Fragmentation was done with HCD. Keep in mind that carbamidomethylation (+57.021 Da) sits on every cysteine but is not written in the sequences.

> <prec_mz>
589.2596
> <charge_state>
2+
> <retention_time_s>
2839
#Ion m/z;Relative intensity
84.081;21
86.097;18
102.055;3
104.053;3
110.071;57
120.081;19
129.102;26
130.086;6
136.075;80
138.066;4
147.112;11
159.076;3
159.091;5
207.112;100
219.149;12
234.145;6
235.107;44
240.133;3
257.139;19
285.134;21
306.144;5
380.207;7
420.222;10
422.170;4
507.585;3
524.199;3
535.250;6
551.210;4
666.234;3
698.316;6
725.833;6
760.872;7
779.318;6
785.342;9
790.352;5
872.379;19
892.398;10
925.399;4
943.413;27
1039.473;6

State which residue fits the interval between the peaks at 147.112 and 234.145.
The separation is 87.033, consistent with serine (S) at residue mass 87.032.

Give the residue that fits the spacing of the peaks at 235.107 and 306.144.
A difference of 71.037 is observed; it matches alanine (A), residue mass 71.037.

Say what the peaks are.
84.081 K-NH3 immonium; 129.102 y1-H2O; 130.086 y1-NH3; 136.075 Y immonium; 147.112 y1; 159.076 int AS; 159.091 W immonium; 207.112 a2; 234.145 y2; 235.107 b2; 306.144 b3; 420.222 y3; 535.250 y4; 698.316 y5; 785.342 y6; 872.379 y7; 925.399 y8-H2O; 943.413 y8

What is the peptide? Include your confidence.
#1 AYASSYDWSK [99%]

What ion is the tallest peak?
m/z 207.112, ion a2, the first 2 residues (AY), charge 1+, minus CO.

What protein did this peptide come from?
mRNA export factor RAE1 (RAE1, P78406), residues 331 to 340.

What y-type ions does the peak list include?
y1, y2, y3, y4, y5, y6, y7 and y8.